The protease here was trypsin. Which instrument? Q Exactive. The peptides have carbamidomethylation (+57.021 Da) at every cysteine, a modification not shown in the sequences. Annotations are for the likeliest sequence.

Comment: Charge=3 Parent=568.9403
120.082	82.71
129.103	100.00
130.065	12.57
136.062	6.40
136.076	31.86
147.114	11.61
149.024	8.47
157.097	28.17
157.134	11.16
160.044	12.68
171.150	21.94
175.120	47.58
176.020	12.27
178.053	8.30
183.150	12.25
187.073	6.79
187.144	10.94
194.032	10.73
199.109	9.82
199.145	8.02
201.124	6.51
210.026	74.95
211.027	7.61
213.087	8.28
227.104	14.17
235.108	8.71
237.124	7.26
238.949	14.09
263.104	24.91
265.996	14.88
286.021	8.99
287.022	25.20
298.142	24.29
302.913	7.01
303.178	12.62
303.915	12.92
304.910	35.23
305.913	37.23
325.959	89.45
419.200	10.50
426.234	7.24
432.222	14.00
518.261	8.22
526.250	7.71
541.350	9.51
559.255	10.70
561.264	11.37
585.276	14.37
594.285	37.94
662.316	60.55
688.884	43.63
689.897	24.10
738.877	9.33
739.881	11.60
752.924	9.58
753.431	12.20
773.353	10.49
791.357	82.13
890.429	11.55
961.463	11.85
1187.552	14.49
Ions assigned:
120.082,imm F
129.103,a2+
157.097,b2+
175.120,y1+
199.109,internal PE-CO
227.104,internal PE
235.108,internal FD-CO
263.104,internal FD
298.142,internal PEA
303.178,y2+
419.200,b4+
432.222,y3+
518.261,b5+
526.250,internal PEAVE
561.264,y4+
585.276,y10-H2O++
594.285,y10++
662.316,y5+
773.353,y6-H2O+
791.357,y6+
890.429,y7+
961.463,y8+
1187.552,y10+
Proposed sequence: GVFDVPEAVETEEQR (prob. 99%)
Mass error: -0.7 ppm | Backbone bonds with an ion: 11 of 14 | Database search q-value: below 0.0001 | Residues whose order the peaks leave open: G1-V2, F3-D4, P6-E7